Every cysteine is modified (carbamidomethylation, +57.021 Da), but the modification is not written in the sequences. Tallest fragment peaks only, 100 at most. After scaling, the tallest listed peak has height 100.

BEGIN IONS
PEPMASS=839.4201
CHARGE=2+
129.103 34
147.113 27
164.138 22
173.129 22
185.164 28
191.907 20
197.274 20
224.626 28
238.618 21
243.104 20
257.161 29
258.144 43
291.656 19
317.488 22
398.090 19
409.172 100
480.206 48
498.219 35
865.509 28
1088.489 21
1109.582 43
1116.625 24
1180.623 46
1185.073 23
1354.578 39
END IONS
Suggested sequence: [Gln->pyro-Glu]-QDLSAAEDKFTTLQK
Confidence: highly likely, 90%
Calculated mass: 1676.8257 Da
Error: -0.0 ppm
Bond coverage: 5 of 14
Peak labels:
409.172 b4-H2O+
480.206 b5-H2O+
1180.623 y10+
258.144 y2-NH3+
1109.582 y9+
498.219 b5+
129.103 y1-H2O+
257.161 y2-H2O+
865.509 y7+
147.113 y1+
1088.489 b10+

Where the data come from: The specimen is from Verticillium dahliae JR2. Experimental condition: strain: JR2; material: mycelium; medium: potato dextrose medium; time: 72 h growth; extract: GFP-Trap affinity pull-down. Enzymatic digestion was performed using trypsin. The instrument was Q Exactive HF. Multiply charged fragments may be listed at their singly charged m/z, since the data were charge-deconvoluted.